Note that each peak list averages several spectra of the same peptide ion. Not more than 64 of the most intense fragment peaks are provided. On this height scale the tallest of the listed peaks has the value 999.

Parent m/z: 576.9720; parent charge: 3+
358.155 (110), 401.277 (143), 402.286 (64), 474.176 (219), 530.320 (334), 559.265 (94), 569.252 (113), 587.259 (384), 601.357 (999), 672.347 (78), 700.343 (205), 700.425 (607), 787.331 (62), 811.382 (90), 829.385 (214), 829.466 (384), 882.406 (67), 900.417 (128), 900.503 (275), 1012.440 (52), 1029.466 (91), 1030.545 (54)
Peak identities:
401.277  y3 +LLR
530.320  y4 +E
601.357  y5 +A
700.425  y6 +V
829.466  y7 +E
900.503  y8 +A
474.176  b4
587.259  b5 +L
700.343  b6 +I
829.385  b7 +E
900.417  b8 +A
1029.466  b9 +E
569.252  b5-H2O
882.406  b8-H2O
1012.440  b9-NH3
559.265  a5
672.347  a6
358.155  DEL internal
402.286  y3 isotope
Hits:
* TQDELIEAEVAELLR (prob. 0.99)
Modified residues: none
Calculated monoisotopic mass: 1727.8941 Da
Explained intensity: 96%
Bonds covered: 9 of 14
Residues whose order the peaks leave open: T1-E4, L13-R15

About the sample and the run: The specimen is from Zea mays. The fragments were produced by CID.